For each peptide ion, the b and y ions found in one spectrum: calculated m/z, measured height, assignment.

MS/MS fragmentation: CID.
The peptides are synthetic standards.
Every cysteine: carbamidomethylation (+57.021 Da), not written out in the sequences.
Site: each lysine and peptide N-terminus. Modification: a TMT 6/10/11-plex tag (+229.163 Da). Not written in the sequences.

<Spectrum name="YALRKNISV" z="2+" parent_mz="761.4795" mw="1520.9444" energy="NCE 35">
<x>393.234 464.271 473.306 529.848 545.860 565.366 577.355 602.882 659.424 702.940 733.456 789.503 945.604 1058.688 1129.725 1204.757</x>
<rel>14 10 1 2 10 6 7 52 72 100 11 14 8 7 12 2</rel>
<label>"b1" "b2" "y6++" "y7++" "b5++" "y8++" "b3" "b6++" "b7++" "b8++" "b4" "y5" "y6" "y7" "y8" "b6"</label>
</Spectrum>

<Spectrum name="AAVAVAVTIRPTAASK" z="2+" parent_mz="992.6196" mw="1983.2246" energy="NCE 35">
<x>301.207 372.244 376.276 463.308 471.313 534.345 536.837 542.350 587.361 591.382 605.382 636.896 639.908 641.418 672.414 690.432 706.430 712.456 721.948 725.951 757.467 761.469 803.482 804.985 807.001 811.524 842.520 912.572 959.584 1025.656 1072.668 1173.715 1181.757 1272.784 1278.810 1343.821 1379.857 1442.889 1450.894 1513.926 1521.931 1608.964 1612.995 1684.032</x>
<rel>10 24 35 9 33 6 2 41 6 4 9 5 5 46 5 7 5 45 4 5 5 6 50 23 6 34 18 23 100 5 16 34 24 31 3 47 7 23 5 30 4 13 11 8</rel>
<label>"b1" "b2" "y1" "y2" "b3" "y3" "y8++" "b4" "y9++" "b10++" "y4" "y10++" "b11++" "b5" "y11++" "b12++" "y5" "b6" "y12++" "b13++" "y13++" "b14++" "y6" "b15++" "y14++" "b7" "y15++" "b8" "y7" "b9" "y8" "y9" "b10" "y10" "b11" "y11" "b12" "y12" "b13" "y13" "b14" "b15" "y14" "y15"</label>
</Spectrum>

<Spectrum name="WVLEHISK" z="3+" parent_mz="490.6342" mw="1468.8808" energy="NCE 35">
<x>357.229 376.276 416.250 421.750 447.755 463.308 478.292 504.297 515.318 547.813 576.392 628.402 713.451 757.445 894.503</x>
<rel>10 14 1 1 79 100 4 13 5 9 36 7 2 39 6</rel>
<label>"y4++" "y1" "b1" "y5++" "b5++" "y2" "y6++" "b6++" "b2" "b7++" "y3" "b3" "y4" "b4" "b5"</label>
</Spectrum>

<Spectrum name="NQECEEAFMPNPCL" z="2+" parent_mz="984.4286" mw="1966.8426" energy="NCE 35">
<x>292.133 389.185 503.228 600.281 601.314 731.321 878.390 890.388 949.427 1019.430 1078.470 1090.467 1237.536 1367.543 1368.576 1579.672</x>
<rel>1 30 3 74 15 95 14 6 8 8 2 14 89 5 100 16</rel>
<label>"y2" "y3" "y4" "y5" "b3" "y6" "y7" "b5" "y8" "b6" "y9" "b7" "b8" "y11" "b9" "b11"</label>
</Spectrum>

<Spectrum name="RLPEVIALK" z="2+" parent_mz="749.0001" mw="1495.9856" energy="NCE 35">
<x>363.229 376.276 386.271 386.778 412.763 469.305 489.360 499.355 504.824 556.368 560.397 561.366 596.408 673.481 725.451 772.549 824.519 901.592 937.603 998.645 1008.640 1111.729 1121.724</x>
<rel>1 76 49 9 2 3 38 21 10 2 53 17 2 53 67 58 28 5 27 100 28 64 51</rel>
<label>"b4++" "y1" "b1" "y5++" "b5++" "b6++" "y2" "b2" "b7++" "y8++" "y3" "b8++" "b3" "y4" "b4" "y5" "b5" "y6" "b6" "y7" "b7" "y8" "b8"</label>
</Spectrum>

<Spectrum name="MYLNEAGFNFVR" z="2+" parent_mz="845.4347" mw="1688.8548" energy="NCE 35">
<x>361.211 370.198 421.256 524.274 535.299 637.358 665.333 682.367 739.389 751.401 810.426 880.444 939.468 951.481 1008.502 1053.511 1155.571 1166.595 1269.614 1329.659 1416.682 1515.750</x>
<rel>36 1 3 47 4 40 1 18 23 38 100 68 24 33 32 54 32 44 19 65 18 18</rel>
<label>"b1" "y6++" "y3" "b2" "y4" "b3" "y11++" "y5" "y6" "b4" "y7" "b5" "y8" "b6" "b7" "y9" "b8" "y10" "b9" "y11" "b10" "b11"</label>
</Spectrum>

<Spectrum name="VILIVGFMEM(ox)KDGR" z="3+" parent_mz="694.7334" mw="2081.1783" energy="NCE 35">
<x>232.140 329.239 347.167 426.234 442.323 490.755 555.407 556.276 629.810 658.320 668.491 704.425 707.855 764.397 767.559 820.939 824.581 851.461 868.516 877.481 926.030 954.541 971.649 980.503 1102.690 1231.732 1315.634</x>
<rel>45 17 1 6 13 4 21 12 5 8 29 3 4 5 17 8 21 3 9 24 100 10 6 1 4 10 1</rel>
<label>"y2" "b1" "y3" "y5++" "b2" "y6++" "b3" "y7++" "y8++" "y9++" "b4" "y4" "y10++" "y11++" "b5" "y12++" "b6" "y5" "b11++" "y13++" "b12++" "b13++" "b7" "y6" "b8" "b9" "y9"</label>
</Spectrum>

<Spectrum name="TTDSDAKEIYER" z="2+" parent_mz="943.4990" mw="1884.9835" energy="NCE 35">
<x>331.218 432.266 467.225 547.292 569.327 580.309 589.327 626.840 634.325 653.848 670.356 709.352 710.390 727.870 749.352 778.394 791.922 820.389 856.443 1066.609 1137.646 1177.646 1252.673 1306.689 1339.706 1419.773 1454.732 1555.780 1582.836 1711.879</x>
<rel>4 5 4 65 39 21 3 1 3 10 74 4 13 6 100 7 11 6 41 5 99 4 4 14 59 4 3 8 1 16</rel>
<label>"b1" "b2" "y3" "b3" "y7++" "y4" "b7++" "y8++" "b4" "b8++" "y9++" "y5" "b9++" "y10++" "b5" "y11++" "b10++" "b6" "b11++" "y6" "y7" "b7" "y8" "b8" "y9" "b9" "y10" "y11" "b10" "b11"</label>
</Spectrum>